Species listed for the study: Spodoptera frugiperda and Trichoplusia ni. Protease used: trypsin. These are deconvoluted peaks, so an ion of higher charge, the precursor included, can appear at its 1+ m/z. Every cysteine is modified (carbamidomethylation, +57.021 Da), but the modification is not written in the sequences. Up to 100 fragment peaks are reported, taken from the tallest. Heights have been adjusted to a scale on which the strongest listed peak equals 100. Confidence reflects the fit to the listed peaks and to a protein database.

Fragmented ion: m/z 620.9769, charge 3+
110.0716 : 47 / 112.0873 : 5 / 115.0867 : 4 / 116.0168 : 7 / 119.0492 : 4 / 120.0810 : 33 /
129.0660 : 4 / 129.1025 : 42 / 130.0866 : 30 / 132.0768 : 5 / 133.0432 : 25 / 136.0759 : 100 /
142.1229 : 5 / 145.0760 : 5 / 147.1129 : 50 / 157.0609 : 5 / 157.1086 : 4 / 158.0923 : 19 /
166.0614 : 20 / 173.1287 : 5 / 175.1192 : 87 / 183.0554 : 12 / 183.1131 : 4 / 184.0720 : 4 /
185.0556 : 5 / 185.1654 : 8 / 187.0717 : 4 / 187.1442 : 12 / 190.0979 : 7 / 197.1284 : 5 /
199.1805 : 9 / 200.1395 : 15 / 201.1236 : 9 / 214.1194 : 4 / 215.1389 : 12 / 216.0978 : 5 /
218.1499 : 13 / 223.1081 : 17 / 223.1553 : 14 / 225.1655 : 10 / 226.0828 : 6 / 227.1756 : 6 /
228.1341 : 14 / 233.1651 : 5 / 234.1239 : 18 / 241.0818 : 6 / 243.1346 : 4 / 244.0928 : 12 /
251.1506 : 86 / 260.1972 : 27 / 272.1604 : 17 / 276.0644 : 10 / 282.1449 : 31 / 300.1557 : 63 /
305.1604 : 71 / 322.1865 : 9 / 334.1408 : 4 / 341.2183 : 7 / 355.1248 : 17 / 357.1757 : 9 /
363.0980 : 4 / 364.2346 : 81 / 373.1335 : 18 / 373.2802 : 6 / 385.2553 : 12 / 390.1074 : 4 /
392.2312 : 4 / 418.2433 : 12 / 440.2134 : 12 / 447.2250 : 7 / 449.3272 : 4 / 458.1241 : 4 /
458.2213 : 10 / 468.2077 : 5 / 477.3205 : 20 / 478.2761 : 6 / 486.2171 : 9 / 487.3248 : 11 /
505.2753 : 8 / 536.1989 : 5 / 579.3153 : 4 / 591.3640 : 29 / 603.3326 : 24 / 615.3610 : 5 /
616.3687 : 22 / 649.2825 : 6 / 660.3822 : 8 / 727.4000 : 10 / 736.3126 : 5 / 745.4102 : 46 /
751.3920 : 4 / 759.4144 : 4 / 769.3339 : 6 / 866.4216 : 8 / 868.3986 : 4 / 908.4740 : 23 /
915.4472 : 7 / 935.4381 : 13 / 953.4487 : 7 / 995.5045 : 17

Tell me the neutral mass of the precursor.
Computed: 1859.909 Da. Method: (m/z − 1.00728) × 3.

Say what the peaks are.
147.1129 -> y(1) +K; 260.1972 -> y(2) +I; 373.2802 -> y(3) +I; 187.1442 -> y(3)++; 487.3248 -> y(4) +N; 616.3687 -> y(5) +E; 745.4102 -> y(6) +E; 908.4740 -> y(7) +Y; 995.5045 -> y(8) +S; 251.1506 -> b(2) +IH; 364.2346 -> b(3) +I; 477.3205 -> b(4) +I; 591.3640 -> b(5) +N; 751.3920 -> b(6) +C; 866.4216 -> b(7) +D; 953.4487 -> b(8) +S; 129.1025 -> y(1)-H2O; 130.0866 -> y(1)-NH3; 727.4000 -> y(6)-H2O; 935.4381 -> b(8)-H2O; 736.3126 -> b(12)-NH3++; 223.1553 -> a(2); 449.3272 -> a(4); 199.1805 -> internal II-CO; 200.1395 -> internal IN-CO; 216.0978 -> internal EN-CO; 226.0828 -> internal EN-H2O; 227.1756 -> internal II; 228.1341 -> internal IN; 244.0928 -> internal EN; 276.0644 -> internal CD; 341.2183 -> internal IIN; 355.1248 -> internal EEN-H2O; 357.1757 -> internal ENI; 363.0980 -> internal CDS; 373.1335 -> internal EEN; 390.1074 -> internal NCD; 478.2761 -> internal HIIN; 486.2171 -> internal EENI; 536.1989 -> internal YEEN; 110.0716 -> imm(H); 133.0432 -> imm(C(cam)); 136.0759 -> imm(Y)

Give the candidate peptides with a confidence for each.
IHIINCDSYEENIIK
Assignment confidence: 99%